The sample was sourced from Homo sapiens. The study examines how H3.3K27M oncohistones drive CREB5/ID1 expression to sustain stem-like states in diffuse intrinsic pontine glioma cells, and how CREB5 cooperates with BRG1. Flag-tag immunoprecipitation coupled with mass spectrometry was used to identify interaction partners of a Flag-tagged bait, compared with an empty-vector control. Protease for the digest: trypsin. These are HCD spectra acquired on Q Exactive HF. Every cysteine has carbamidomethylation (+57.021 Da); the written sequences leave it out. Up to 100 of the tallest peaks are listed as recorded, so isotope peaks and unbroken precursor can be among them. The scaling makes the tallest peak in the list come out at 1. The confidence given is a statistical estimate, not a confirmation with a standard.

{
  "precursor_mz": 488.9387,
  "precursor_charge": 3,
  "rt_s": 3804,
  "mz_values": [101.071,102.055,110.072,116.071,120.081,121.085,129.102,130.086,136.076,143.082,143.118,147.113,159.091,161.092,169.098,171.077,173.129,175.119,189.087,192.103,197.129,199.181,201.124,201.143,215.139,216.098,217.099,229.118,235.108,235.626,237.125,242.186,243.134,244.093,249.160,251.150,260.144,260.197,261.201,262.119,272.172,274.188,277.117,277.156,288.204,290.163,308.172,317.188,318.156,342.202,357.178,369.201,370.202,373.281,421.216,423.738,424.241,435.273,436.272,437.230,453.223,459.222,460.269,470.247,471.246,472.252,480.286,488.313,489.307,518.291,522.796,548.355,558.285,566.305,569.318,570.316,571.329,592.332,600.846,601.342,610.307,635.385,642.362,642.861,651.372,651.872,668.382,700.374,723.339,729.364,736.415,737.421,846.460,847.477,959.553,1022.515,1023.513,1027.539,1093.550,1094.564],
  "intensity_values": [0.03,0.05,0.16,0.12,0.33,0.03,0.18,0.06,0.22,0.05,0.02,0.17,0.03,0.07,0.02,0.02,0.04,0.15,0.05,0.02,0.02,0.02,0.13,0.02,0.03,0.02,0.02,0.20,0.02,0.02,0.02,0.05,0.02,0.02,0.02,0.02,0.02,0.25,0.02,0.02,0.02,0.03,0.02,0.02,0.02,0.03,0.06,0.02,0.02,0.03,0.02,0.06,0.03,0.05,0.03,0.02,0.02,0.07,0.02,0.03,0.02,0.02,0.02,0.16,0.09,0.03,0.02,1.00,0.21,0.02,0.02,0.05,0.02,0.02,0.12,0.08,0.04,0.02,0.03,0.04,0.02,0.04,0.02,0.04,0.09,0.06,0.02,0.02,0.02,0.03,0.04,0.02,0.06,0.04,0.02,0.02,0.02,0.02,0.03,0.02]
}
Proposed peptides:
1) YTRPPNTSLFIR (99%)
Precursor mass error: +3.9 ppm
Matched intensity: 24%
Stretches of unproven order: none
Matched peaks: 120.08 is imm. F, 136.08 is imm. Y, 175.12 is y1, 651.37 is y11^2, 435.27 is y3, 308.17 is b5^2, 651.87 is y11^2 iso1, 548.36 is y4, 601.34 is y10^2 iso1, 642.86 is y11-NH3^2, 635.39 is y5, 729.36 is b6, 600.85 is y10^2, 421.22 is b3, 121.09 is imm. F iso1, 288.20 is y2, 1027.54 is y9-NH3, 642.36 is y11-H2O^2, 592.33 is y10-NH3^2, 459.22 is b8^2, 522.80 is y9^2, 436.27 is y3 iso1, 237.13 is a2